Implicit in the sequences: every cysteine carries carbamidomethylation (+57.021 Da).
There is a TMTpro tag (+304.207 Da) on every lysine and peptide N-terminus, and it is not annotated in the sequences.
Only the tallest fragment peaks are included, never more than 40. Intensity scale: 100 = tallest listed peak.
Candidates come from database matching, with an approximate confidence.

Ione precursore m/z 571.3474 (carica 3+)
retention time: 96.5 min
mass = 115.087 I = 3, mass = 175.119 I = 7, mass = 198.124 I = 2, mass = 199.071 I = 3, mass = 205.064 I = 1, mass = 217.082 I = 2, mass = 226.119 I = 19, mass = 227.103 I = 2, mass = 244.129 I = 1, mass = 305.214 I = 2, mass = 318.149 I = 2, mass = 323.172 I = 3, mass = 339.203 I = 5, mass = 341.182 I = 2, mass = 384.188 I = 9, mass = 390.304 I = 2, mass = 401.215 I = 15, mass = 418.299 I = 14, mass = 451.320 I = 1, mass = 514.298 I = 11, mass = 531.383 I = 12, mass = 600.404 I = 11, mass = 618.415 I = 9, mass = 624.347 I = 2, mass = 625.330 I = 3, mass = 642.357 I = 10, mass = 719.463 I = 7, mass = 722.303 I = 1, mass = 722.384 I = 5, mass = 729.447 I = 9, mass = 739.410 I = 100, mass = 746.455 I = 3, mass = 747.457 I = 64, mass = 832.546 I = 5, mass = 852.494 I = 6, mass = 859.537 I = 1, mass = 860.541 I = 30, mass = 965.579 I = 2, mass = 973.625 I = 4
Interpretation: LISELLPQIPER - 0.99
Mods: only the fixed ones; Share of listed intensity explained: 95%; Bond coverage: 10 of 11; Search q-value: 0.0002; Protein match: Sorbin and SH3 domain containing 2 (Sorbs2, A0ABK0LBD9); Protein positions: 954-965; Species: Rattus norvegicus
Matched peaks: 739.410 (y6) | 747.457 (b4) | 860.541 (b5) | 226.119 (internal PQ) | 401.215 (y3) | 418.299 (b1) | 531.383 (b2) | 514.298 (y4) | 600.404 (b3-H2O) | 642.357 (y5) | 729.447 (b4-H2O) | 384.188 (y3-NH3) | 618.415 (b3) | 719.463 (a4) | 175.119 (y1) | 852.494 (y7) | 339.203 (internal LPQ) | 832.546 (a5) | 722.384 (y6-NH3) | 973.625 (b6) | 625.330 (y5-NH3) | 199.071 (internal SE-H2O) | 390.304 (a1) | 198.124 (internal PQ-CO) | 227.103 (internal PE) | 965.579 (y8) | 217.082 (internal SE) | 305.214 (cleaved tag) | 624.347 (y5-H2O)

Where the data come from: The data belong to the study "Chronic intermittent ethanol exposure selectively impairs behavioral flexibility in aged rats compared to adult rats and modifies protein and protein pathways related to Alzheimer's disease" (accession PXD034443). The sample was taken from Rattus norvegicus. Recorded for this sample: material: hippocampus; time: young adult (8 weeks old at start); tmt mix: ethanol gavage and water gavage rats; fraction: 12. Cleaved with trypsin. Data were collected on Q Exactive HF.